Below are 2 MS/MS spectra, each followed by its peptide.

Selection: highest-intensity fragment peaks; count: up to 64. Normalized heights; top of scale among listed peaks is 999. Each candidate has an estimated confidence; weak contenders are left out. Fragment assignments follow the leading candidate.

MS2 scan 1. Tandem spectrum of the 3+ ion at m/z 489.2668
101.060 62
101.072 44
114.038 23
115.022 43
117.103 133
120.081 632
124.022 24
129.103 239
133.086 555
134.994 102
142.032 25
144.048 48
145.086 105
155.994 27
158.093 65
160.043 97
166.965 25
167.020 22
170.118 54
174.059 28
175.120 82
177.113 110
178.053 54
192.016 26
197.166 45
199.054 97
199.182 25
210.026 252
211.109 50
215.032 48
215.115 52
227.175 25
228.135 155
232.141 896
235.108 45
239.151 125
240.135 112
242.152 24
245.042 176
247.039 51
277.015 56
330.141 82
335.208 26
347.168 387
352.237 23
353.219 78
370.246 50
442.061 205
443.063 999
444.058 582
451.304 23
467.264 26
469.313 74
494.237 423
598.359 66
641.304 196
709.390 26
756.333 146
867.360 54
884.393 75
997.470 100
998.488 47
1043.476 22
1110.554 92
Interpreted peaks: 175.12 y1 +R, 232.14 y2 +G, 347.17 y3 +N[Deamidated], 494.24 y4 +F, 641.30 y5 +F, 756.33 y6 +D, 884.39 y7 +Q, 997.47 y8 +L, 1110.55 y9 +L, 228.14 b2 +VQ, 469.31 b4 +KL, 158.09 y1-NH3, 215.12 y2-NH3, 330.14 y3-NH3, 867.36 y7-NH3, 211.11 b2-NH3, 451.30 b4-H2O, 199.18 int. LL-CO, 227.18 int. LL, 242.15 int. LQ, 370.25 int. QKL, 101.07 imm(Q), 120.08 imm(F)
Assignment: VQKLLQDFFN[Deamidated]GR
Match probability: 99%
Elemental formula: C67H104N18O19
Organism: Homo sapiens

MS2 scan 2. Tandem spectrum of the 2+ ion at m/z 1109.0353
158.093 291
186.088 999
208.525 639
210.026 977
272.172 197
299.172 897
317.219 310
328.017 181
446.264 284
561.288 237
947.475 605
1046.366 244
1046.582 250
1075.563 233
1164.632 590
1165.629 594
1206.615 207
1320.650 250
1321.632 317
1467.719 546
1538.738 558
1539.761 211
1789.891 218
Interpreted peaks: 317.22 y3 +GLK, 446.26 y4 +E, 561.29 y5 +D, 947.48 y9, 1075.56 y10 +K, 1206.62 y11 +M, 1320.65 y12 +N, 1467.72 y13 +F, 1538.74 y14 +A, 186.09 b2 +NA, 299.17 b3 +L, 158.09 a2
Assignment: NALESYAFNMKSAVEDEGLK at M+1
Match probability: 99%
Elemental formula: C96H150N24O34S
Organism: Homo sapiens

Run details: The sample under study is from Homo sapiens. Sample conditions: strain: HEK293; material: immunoprecipitated Myc-VASP gel band; genotype: overexpression of Myc-tagged human VASP; treatment: MG-132; dose: 10 µM; time: 1 h; extract: Myc immunoprecipitation. The peptides come from proteins digested with trypsin. Tandem mass spectra were obtained on Q Exactive HF by means of HCD fragmentation.